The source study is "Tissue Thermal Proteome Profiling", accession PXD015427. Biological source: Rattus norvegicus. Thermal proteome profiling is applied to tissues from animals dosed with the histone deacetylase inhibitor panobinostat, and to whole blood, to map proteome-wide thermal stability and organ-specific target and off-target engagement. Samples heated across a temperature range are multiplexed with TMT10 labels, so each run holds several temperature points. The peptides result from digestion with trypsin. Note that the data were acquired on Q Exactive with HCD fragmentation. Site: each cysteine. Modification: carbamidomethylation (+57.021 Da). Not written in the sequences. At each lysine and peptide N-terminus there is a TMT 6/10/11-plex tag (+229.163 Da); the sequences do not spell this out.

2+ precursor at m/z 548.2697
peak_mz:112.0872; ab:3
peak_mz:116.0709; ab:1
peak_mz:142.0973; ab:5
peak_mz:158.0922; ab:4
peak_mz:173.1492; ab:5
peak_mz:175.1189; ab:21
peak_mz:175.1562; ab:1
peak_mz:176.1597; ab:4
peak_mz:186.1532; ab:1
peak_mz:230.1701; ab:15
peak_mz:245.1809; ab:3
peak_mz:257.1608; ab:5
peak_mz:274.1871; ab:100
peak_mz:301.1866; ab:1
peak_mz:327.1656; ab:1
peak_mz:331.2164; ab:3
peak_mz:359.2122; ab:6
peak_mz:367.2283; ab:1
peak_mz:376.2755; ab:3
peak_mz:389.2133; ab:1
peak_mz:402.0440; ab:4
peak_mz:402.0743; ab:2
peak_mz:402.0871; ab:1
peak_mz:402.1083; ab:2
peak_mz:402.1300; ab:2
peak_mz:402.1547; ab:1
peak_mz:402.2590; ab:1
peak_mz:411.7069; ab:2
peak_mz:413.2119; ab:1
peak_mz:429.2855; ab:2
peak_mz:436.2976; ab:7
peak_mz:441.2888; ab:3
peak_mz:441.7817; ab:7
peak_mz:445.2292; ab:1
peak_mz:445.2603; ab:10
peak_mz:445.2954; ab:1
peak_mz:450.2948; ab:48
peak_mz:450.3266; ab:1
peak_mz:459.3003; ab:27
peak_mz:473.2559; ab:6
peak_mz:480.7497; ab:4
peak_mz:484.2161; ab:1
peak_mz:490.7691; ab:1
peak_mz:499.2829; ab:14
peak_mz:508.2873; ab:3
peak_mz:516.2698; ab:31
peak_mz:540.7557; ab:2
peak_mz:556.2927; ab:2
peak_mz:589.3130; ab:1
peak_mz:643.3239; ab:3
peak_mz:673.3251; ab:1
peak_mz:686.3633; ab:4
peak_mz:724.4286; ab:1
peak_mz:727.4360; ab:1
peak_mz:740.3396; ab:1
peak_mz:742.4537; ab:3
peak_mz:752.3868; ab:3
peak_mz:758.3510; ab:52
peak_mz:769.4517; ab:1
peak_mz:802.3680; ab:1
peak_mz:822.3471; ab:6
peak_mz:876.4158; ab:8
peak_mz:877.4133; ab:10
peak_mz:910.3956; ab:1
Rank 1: ENM[Oxidation]SDVR - very strong
Formula: C40[13C]4H75N12[15N]O17S; Calculated monoisotopic mass: 1094.5229 Da; Error: +1.8 ppm; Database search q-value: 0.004; Protein match: WDFY family member 4 (Wdfy4, D4A748); Protein positions: 2685-2691; Species: Rattus norvegicus
Peak identities: 175.1189 (y1) | 274.1871 (y2) | 389.2133 (y3) | 359.2122 (b1) | 473.2559 (b2) | 822.3471 (b5) | 158.0922 (y1-NH3) | 257.1608 (y2-NH3) | 673.3251 (y6-CH4SO) | 556.2927 (b3-CH4SO) | 643.3239 (b4-CH4SO) | 758.3510 (b5-CH4SO) | 331.2164 (a1) | 445.2603 (a2) | 516.2698 (precursor-CH4SO^2+) | 112.0872 (immonium R-NH3) | 230.1701 (tag ion)